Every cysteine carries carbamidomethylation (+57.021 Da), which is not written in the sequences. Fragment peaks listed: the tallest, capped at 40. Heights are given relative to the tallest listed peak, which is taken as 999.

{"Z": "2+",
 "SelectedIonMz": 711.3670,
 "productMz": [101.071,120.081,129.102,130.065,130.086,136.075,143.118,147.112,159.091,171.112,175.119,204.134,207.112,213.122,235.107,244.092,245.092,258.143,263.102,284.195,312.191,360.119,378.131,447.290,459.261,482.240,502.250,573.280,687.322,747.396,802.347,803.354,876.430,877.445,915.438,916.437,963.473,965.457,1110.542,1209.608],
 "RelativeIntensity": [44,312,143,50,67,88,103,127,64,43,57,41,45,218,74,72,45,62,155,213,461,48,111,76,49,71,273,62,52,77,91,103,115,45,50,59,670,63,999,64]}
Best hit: [+27.9949]-IAVFSENADTAKK
Probability correct: 0.85
Alternatives: something unlisted (0.15)
Modified residues: formylation on the N-terminus
Chemical formula: C62H100N16O22
Monoisotopic mass: 1420.7198 Da
Precursor mass error: -0.3 ppm
Cleavages seen: 7 of 12
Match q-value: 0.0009
Fragment assignments: 1110.542 is y10, 963.473 is y9, 312.191 is b3, 120.081 is Imm-F, 213.122 is b2, 284.195 is a3, 129.102 is y1-H2O, 147.112 is y1, 876.430 is y8, 143.118 is int. AV-CO, 747.396 is y7, 447.290 is y4, 235.107 is int. FS, 244.092 is int. EN, 482.240 is y9 2+, 130.086 is y1-NH3, 1209.608 is y11, 459.261 is b4, 207.112 is int. FS-CO, 171.112 is int. AV

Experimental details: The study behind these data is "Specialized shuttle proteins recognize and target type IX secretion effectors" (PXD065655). Organism(s): Flavobacterium johnsoniae. Conditions of this sample: strain: CJ1827 (streptomycin-resistant derivative of ATCC 17061); material: cell lysate; medium: Casitone Yeast Extract (CYE); extract: anti-GFP co-immunoprecipitation after DSSO cross-linking. Proteins were proteolysed with trypsin. Instrument = Q Exactive Plus. Peaks come from MaxQuant's processed lists, in which most multiply charged fragments are given as 1+.